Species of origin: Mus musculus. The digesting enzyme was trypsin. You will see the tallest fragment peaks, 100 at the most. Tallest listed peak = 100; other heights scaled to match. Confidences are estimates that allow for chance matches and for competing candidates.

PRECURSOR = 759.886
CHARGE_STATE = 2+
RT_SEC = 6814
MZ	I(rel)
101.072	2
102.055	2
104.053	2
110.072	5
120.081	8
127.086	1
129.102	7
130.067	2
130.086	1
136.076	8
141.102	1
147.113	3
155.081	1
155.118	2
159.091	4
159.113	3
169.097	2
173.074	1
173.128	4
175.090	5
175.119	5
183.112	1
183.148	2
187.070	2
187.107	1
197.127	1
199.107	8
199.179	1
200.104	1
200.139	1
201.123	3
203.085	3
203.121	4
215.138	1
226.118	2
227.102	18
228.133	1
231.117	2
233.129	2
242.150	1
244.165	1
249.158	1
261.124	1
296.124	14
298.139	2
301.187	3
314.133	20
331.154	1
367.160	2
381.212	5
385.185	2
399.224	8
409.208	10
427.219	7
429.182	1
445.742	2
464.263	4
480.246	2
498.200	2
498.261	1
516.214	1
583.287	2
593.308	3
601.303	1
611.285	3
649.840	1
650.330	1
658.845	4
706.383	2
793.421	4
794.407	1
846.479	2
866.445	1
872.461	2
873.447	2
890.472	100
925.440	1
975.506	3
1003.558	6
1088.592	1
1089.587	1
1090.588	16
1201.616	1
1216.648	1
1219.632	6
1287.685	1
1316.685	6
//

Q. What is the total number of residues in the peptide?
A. Number of residues: 14.

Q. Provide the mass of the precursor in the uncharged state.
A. 1517.757 Da, i.e. (m/z − 1.00728) × 2.

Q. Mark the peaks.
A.
y1 175.119
y4 464.263
y5 593.308
y6 706.383
y7 793.421
y8 890.472
y8++ 445.742
y9 1003.558
y10 1090.588
y11 1219.632
y12 1316.685
y12++ 658.845
b2 203.085
b4 429.182
b5 516.214
y8-H2O 872.461
y8-NH3 873.447
y11-H2O 1201.616
y12-H2O++ 649.840
y12-NH3++ 650.330
b5-H2O 498.200
b6-H2O 611.285
a2 175.090
internal-AP-CO 141.102
internal-AP 169.097
internal-SI-CO 173.128
internal-SI-H2O 183.112
internal-PE-CO 199.107
internal-SI 201.123
internal-PE 227.102
internal-PES-H2O 296.124
internal-APE 298.139
internal-PES 314.133
internal-PESI 427.219
imm(E) 102.055
imm(M) 104.053
imm(F) 120.081

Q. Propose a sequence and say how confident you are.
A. MAPESIPSLEAFAR, probability 99%

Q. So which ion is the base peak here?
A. m/z 890.472 represents y8, namely the last 8 residues (PSLEAFAR), charge 1+.